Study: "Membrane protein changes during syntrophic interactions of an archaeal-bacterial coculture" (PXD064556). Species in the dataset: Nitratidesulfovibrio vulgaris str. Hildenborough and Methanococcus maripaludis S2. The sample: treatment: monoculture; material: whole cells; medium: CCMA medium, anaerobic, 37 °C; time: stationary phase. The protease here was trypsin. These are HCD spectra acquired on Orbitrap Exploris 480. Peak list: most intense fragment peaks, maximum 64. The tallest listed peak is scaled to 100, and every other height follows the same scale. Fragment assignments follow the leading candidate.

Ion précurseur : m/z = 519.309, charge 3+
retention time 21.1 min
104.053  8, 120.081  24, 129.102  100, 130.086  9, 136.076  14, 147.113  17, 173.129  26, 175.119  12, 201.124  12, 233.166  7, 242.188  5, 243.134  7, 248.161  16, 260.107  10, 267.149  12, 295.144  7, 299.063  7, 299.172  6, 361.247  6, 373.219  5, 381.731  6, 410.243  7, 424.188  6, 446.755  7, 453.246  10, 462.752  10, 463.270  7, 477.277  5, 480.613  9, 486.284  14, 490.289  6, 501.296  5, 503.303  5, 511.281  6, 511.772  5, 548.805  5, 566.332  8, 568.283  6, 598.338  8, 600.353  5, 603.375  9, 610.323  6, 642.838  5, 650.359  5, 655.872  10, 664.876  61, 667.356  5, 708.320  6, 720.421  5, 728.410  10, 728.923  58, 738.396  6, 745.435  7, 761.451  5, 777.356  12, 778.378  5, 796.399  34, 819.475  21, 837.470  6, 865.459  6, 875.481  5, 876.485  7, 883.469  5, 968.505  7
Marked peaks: y1 +K 147.113, y2 +T 248.161, y3 +L 361.247, y4 +E 490.289, y5 +L 603.375, y10++ 600.353, y11++ +E 664.876, y12++ +K 728.923, y12+++ 486.284, b8++ 477.277, b10++ +LE 598.338, y1-H2O 129.102, y1-NH3 130.086, y11-H2O++ 655.872
Rank 1: VKERPETILELTK
P(correct): 99%
PTMs: none; Molecular formula: C69H122N18O22; Monoisotopic mass: 1554.8981 Da; Share of listed intensity explained: 43%; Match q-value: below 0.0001; Precursor neutral mass: 1554.905 Da; Residues the ladder does not order: R4-I8
Apparently also in the isolation window: ARNPEVALEMAETK [z=3] - b5 568.283, b6 667.356, y6 708.320, b7 738.396